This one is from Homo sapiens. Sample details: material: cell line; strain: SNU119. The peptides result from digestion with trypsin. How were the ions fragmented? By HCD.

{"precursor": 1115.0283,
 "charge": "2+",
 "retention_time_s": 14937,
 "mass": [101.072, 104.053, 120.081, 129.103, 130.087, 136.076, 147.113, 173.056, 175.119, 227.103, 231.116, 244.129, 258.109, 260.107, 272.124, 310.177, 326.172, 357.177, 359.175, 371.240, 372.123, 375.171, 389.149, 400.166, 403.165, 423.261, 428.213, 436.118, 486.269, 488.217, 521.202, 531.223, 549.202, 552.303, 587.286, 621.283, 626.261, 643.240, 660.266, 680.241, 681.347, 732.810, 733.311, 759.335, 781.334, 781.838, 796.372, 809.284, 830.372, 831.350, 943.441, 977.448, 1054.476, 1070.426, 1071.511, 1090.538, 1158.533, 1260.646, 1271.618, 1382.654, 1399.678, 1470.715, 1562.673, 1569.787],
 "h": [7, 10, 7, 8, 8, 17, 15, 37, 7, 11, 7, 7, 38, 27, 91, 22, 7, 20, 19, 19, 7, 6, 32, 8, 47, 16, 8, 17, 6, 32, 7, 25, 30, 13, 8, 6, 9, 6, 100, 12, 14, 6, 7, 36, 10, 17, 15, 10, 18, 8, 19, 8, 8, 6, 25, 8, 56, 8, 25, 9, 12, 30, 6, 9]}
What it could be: {"[+43.0058]-EVMQEVAQLSQFDEELYK": "99%"}
Calculated mass: 2228.0307 Da
Mass error: +5.1 ppm
Intensity explained: 73%
Cleavages seen: 16 of 17
Protein: Serine--tRNA ligase, cytoplasmic (SARS1, P49591)
Protein positions: 232-249
Order not fixed by the main ion series: S10-Q11
Ion assignments:
imm Q 101.072
imm M 104.053
imm F 120.081
y1-H2O 129.103
y1-NH3 130.087
imm Y 136.076
y1 147.113
b1 173.056
int. VM 231.116
a2 244.129
int. QE 258.109
int. MQ 260.107
b2 272.124
y2 310.177
int. QEV 357.177
int. VMQ 359.175
a3 375.171
int. MQE 389.149
b3 403.165
y3 423.261
int. QEVA 428.213
int. VMQE 488.217
b4 531.223
y4 552.303
b5-NH3 643.240
b5 660.266
y5 681.347
b6 759.335
y6 796.372
b7 830.372
y7 943.441
b9 1071.511
y10 1271.618
y11-NH3 1382.654
y11 1399.678
y12 1470.715
y13 1569.787